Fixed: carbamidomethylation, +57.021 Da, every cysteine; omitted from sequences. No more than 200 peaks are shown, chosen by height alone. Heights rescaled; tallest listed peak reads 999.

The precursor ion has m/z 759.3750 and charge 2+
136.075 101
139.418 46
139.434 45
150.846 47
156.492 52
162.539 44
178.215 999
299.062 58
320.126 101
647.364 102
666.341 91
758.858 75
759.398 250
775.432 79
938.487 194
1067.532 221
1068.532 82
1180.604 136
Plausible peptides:
1. SSYLEYQK[GG]VMR, probability 99%
Formula: C66H104N18O21S
Matched intensity: 37%
Backbone bonds with an ion: 5 of 10
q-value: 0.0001
Protein match: Structural maintenance of chromosomes protein 2 (SMC2, O95347)
Measured neutral mass: 1516.735 Da
Residues the ladder does not order: S1-Y3, K8-R11
Ions assigned:
ion	m/z
imm. Y	136.075
b3-H2O	320.126
y4	647.364
y5	775.432
y6	938.487
y7	1067.532
y7 M+1	1068.532
y8	1180.604

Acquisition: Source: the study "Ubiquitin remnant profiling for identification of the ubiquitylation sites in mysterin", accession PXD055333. The specimen is from Homo sapiens. The sample: strain: HEK293T; material: cells; extract: K-ε-GG ubiquitin remnant peptide enrichment. Proteins were proteolysed with trypsin. Mass spectrometer Orbitrap Fusion Lumos, fragmentation HCD.